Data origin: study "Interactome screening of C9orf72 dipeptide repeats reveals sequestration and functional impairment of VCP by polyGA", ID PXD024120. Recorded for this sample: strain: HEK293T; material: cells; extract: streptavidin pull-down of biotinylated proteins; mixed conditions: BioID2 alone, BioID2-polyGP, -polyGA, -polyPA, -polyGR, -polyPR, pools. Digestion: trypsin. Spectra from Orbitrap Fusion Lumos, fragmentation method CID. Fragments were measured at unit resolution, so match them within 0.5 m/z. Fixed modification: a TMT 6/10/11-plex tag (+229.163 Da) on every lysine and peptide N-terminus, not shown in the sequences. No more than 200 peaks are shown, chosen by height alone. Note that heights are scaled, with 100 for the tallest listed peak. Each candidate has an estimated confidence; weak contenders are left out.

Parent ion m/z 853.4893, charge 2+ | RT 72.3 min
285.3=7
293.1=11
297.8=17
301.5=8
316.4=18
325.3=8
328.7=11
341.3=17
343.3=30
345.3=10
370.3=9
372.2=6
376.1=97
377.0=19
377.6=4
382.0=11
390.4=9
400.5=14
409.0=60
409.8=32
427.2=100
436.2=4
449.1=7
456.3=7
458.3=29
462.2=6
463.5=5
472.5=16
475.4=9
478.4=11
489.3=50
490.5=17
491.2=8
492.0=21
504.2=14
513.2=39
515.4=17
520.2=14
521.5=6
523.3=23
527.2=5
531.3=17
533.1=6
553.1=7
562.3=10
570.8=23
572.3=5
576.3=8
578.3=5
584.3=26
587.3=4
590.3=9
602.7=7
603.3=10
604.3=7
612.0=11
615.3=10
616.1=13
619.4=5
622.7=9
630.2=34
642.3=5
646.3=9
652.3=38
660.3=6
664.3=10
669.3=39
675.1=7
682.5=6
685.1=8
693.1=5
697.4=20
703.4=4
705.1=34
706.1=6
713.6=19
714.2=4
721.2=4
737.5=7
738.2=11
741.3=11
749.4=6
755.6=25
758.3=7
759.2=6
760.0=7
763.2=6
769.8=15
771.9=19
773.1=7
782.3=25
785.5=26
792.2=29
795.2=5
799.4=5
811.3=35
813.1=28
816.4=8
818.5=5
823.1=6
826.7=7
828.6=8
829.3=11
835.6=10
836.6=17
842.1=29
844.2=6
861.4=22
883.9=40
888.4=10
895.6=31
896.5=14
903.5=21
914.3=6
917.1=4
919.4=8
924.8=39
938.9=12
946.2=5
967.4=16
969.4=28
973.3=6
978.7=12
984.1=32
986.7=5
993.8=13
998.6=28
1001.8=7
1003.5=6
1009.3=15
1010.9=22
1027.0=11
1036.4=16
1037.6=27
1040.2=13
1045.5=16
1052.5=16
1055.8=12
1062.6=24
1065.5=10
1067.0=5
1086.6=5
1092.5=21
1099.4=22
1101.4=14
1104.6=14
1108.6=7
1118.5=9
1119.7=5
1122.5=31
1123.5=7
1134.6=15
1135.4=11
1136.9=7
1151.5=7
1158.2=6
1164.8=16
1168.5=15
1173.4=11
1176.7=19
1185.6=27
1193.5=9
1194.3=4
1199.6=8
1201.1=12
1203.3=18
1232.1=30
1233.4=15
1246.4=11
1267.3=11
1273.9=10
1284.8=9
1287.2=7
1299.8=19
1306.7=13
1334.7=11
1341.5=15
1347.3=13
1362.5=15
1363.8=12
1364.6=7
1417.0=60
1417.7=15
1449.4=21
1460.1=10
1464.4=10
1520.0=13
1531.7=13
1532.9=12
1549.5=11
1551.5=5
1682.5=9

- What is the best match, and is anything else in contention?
  LGLAINLITYDDR
Chance of being right: 99%

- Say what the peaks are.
  1417.0 is b11, 669.3 is y5, 924.8 is b7, 513.2 is b3, 652.3 is y5-NH3, 1122.5 is y9, 895.6 is y7, 343.3 is b1, 1037.6 is b8, 584.3 is b4, 782.3 is y6, 697.4 is b5, 896.5 is y7+i, 400.5 is b2, 1306.7 is y11, 1284.8 is b10-NH3, 1193.5 is y10, 1123.5 is y9+i, 682.5 is y12^2, 1194.3 is y10+i

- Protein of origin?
  Probable ATP-dependent RNA helicase DDX6 (DDX6, P26196), residues 431 to 443.